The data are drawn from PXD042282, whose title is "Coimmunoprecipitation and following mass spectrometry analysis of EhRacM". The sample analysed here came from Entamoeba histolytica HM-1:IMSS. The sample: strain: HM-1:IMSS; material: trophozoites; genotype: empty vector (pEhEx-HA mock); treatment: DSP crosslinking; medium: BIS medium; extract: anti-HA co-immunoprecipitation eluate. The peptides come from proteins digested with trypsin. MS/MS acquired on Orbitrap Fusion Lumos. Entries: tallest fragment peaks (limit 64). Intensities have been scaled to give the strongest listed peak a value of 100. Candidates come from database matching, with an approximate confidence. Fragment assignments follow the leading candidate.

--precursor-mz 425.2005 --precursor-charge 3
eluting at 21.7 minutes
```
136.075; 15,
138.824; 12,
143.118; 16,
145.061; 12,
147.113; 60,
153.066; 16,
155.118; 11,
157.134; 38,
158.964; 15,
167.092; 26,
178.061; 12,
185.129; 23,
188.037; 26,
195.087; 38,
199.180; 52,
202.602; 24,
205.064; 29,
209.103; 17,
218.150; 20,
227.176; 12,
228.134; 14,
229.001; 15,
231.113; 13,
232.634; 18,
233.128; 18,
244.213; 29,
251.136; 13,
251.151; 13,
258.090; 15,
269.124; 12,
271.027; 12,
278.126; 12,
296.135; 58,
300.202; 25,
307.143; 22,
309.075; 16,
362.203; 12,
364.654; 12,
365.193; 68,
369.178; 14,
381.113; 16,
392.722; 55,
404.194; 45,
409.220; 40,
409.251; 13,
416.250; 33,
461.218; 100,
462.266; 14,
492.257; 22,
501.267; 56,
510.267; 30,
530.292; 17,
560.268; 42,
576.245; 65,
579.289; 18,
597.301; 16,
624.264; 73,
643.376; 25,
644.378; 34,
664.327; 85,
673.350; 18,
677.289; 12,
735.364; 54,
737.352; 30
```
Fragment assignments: 461.218 -> y4, 576.245 -> y5, 147.113 -> y1, 296.135 -> b3, 404.194 -> y3, 409.220 -> b4, 510.267 -> b5, 202.602 -> y3(2+), 492.257 -> b5-H2O, 307.143 -> y2, 579.289 -> b6-H2O, 597.301 -> b6, 231.113 -> y4(2+), 677.289 -> y6, 278.126 -> b3-H2O
Call: SAHLTSTDGPC[Carbamidomethyl]K, probability 99%
Molecular formula: C51H84N16O20S
Error: +2.2 ppm
Intensity explained: 30%
From protein: Gal/GalNAc lectin subunit Igl2 (EHI_065330, C4M6L0)
Residues: 370-381
Taxon: Entamoeba histolytica
Precursor neutral mass: 1272.580 Da
Stretches of unproven order: S1-H3